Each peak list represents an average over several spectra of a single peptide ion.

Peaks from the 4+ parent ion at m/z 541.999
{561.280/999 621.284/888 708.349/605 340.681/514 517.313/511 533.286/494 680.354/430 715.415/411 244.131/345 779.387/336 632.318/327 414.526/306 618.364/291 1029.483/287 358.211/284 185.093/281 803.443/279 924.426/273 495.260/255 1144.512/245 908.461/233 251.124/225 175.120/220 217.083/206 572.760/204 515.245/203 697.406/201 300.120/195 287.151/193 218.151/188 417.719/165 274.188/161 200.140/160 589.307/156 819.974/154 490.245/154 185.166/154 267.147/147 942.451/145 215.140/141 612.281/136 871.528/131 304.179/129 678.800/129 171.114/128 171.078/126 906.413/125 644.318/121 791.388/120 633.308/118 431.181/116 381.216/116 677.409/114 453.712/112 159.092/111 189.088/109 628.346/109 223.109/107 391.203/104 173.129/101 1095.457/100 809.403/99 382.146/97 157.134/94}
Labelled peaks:
189.088 internal TD-CO
200.140 y(2)-H2O
217.083 internal TD
218.151 y(2)
287.151 b(2)-NH3
300.120 internal PDS
304.179 b(2)
381.216 y(3)
414.526 y(10)+++
453.712 b(8)-H2O++
490.245 b(4)
495.260 y(4)
515.245 y(8)++
533.286 a(5)
561.280 b(5)
572.760 y(9)++
621.284 y(10)++
632.318 y(5)
678.800 y(11)++
680.354 a(6)
708.349 b(6)
779.387 y(6)
791.388 b(7)-H2O
809.403 b(7)
906.413 b(8)-H2O
924.426 b(8)
942.451 y(7)
1029.483 y(8)
1144.512 y(9)
Best hit: FREGAFTDPDSYFHNYAK
Assignment confidence: firm, 99%
Modified residues: none
Formula: C100H133N25O30
Backbone bonds with an ion: 14 of 17
Protein: Pantothenate kinase (coaA, P0A6I3)
Taxon: Escherichia coli

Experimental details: organism=Escherichia coli. The peptide ions were fragmented by HCD.